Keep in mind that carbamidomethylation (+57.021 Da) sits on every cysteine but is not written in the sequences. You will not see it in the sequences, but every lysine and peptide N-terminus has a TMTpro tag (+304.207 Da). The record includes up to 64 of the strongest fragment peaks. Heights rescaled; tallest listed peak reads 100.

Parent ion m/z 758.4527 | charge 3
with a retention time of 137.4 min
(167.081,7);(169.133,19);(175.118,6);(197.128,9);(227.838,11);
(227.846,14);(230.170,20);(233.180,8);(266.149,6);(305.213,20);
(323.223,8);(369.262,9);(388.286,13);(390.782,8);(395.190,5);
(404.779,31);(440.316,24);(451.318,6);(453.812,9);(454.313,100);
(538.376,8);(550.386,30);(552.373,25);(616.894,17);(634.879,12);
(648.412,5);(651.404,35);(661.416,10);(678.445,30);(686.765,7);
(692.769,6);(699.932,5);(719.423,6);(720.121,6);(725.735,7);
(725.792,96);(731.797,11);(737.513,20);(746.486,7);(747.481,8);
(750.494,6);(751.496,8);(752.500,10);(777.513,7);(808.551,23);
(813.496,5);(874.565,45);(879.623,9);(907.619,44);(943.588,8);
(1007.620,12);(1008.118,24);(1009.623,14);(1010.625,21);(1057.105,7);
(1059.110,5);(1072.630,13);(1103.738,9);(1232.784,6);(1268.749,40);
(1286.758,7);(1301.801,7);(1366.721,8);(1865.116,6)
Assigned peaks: y2 (550.39) | y3 (678.45) | y4 (777.51) | y5 (874.57) | y9 (1366.72) | b1 (737.51) | b1²⁺ (369.26) | b2 (808.55) | b2²⁺ (404.78) | b3 (907.62) | b3²⁺ (454.31) | b5 (1103.74) | b5²⁺ (552.37) | b6 (1232.78) | b6²⁺ (616.89) | y3-NH3 (661.42) | y6-H3PO4 (943.59) | y7-H3PO4 (1072.63) | y9-H3PO4 (1268.75) | y9-H3PO4²⁺ (634.88) | b7-H3PO4 (1301.80) | b7-H3PO4²⁺ (651.40) | b8-H3PO4²⁺ (699.93) | b10-H3PO4²⁺ (813.50) | a3 (879.62) | precursor-H3PO4³⁺ (725.79) | int. VP-CO (169.13) | int. VP (197.13) | tag ion (305.21)
Sequence: KAVPVES(ph)PVQKV
Chance of being right: 0.99
Molecular formula: C82[13C]21H177N18[15N]6O29P
Calculated monoisotopic mass: 2272.3378 Da
Intensity explained: 67%
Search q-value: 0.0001
Source protein: Adenosine 3'-phospho 5'-phosphosulfate transporter 1 (SLC35B2, Q8TB61)
Position in protein: 421-432
Precursor neutral mass: 2272.336 Da
Order not fixed by the main ion series: P4-V5, K11-V12

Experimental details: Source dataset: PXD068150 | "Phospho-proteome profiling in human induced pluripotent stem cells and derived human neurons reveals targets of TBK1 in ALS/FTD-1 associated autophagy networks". The origin of the sample is Homo sapiens. Conditions of this sample: method: TMTpro 18-plex, Orbitrap HCD MS2. The peptides result from digestion with trypsin. Spectra were acquired by HCD fragmentation.